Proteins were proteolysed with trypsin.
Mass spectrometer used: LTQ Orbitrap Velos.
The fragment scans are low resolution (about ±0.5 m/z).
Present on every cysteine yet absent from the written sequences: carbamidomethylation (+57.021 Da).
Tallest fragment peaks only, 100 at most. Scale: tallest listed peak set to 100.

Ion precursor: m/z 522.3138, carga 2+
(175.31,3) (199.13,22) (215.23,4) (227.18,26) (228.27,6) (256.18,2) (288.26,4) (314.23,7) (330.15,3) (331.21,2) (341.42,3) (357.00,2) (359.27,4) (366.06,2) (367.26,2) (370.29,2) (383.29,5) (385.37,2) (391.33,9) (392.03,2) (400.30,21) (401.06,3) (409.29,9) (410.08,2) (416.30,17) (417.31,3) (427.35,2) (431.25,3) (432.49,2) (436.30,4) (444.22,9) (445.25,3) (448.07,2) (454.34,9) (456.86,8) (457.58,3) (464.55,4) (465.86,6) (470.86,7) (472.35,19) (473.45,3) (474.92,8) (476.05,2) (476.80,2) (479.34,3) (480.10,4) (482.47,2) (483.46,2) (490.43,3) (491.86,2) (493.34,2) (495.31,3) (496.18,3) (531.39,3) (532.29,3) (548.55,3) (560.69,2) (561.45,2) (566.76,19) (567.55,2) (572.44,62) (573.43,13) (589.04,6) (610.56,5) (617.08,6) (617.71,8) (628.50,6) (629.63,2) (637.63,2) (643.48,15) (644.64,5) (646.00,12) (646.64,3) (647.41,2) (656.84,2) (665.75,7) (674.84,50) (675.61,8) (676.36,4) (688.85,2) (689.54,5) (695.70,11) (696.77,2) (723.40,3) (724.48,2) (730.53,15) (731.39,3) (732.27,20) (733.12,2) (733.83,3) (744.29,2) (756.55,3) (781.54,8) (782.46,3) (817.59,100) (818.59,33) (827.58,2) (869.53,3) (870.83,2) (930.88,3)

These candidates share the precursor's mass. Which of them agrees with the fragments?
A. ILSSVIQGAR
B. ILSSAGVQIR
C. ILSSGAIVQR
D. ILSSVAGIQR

ILSSAGVQIR, candidate B.

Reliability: firm
Identified fragments:
y8: 817.59
y5: 572.44
y8 iso1: 818.59
b2: 227.18
a2: 199.13
y8-H2O++: 400.30
b5: 472.35
y3: 416.30
y7: 730.53
y6: 643.48
y5 iso1: 573.43
b5-H2O: 454.34
y8++: 409.29
b3: 314.23
b7: 628.50
b4-H2O: 383.29
y6 iso1: 644.64
y2: 288.26
y3 iso1: 417.31
b9: 869.53
y1: 175.31
y7 iso1: 731.39
b8: 756.55
b5 iso1: 473.45
b7 iso1: 629.63